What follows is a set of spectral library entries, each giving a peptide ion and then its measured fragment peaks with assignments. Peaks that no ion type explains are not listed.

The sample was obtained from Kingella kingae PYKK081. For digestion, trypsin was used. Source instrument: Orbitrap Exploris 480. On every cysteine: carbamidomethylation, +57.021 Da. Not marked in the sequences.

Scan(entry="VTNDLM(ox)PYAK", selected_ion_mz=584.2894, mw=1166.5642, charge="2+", data=[(129.102, 30, "y1-H2O"), (130.086, 35, "y1-NH3"), (147.113, 51, "y1"), (173.128, 100, "a2"), (201.123, 75, "b2"), (478.266, 85, "y4"), (625.300, 29, "y5"), (738.381, 28, "y6"), (853.404, 38, "y7"), (967.455, 49, "y8")])
Match confidence: almost certain

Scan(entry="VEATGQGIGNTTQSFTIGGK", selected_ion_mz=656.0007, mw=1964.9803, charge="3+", data=[(120.081, 40, "Imm-F"), (129.102, 57, "y1-H2O"), (130.087, 23, "y1-NH3"), (147.113, 34, "y1"), (172.072, 17, "int GN"), (173.093, 17, "int AT"), (186.088, 14, "int GQ"), (187.109, 12, "y2-NH3"), (201.123, 97, "a2"), (204.135, 19, "y2"), (229.118, 100, "b2"), (243.110, 18, "int GQG"), (261.156, 94, "y3"), (273.121, 12, "int GNT"), (300.156, 24, "b3"), (374.241, 26, "y4"), (475.288, 42, "y5"), (622.356, 29, "y6"), (643.306, 21, "b7"), (709.388, 90, "y7"), (820.420, 32, "y8-NH3"), (837.447, 54, "y8"), (938.499, 38, "y9"), (1193.587, 23, "y12-NH3")])
Match confidence: almost certain

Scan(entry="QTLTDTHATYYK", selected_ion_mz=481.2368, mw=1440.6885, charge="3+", data=[(129.102, 57, "y1-H2O"), (130.086, 47, "y1-NH3"), (136.076, 100, "Imm-Y"), (147.113, 54, "y1"), (187.144, 35, "int TL-CO"), (212.103, 17, "b2-H2O"), (215.139, 9, "int TL"), (217.082, 11, "int TD"), (239.114, 13, "int TH"), (310.179, 35, "y2"), (473.237, 14, "y3"), (541.260, 40, "b5-H2O"), (574.287, 28, "y4"), (642.309, 12, "b6-H2O"), (645.326, 64, "y5"), (779.367, 26, "b7-H2O"), (782.384, 67, "y6"), (850.408, 18, "b8-H2O"), (883.434, 74, "y7"), (951.454, 33, "b9-H2O"), (998.458, 30, "y8"), (1099.506, 75, "y9"), (1212.587, 10, "y10")])
Match confidence: almost certain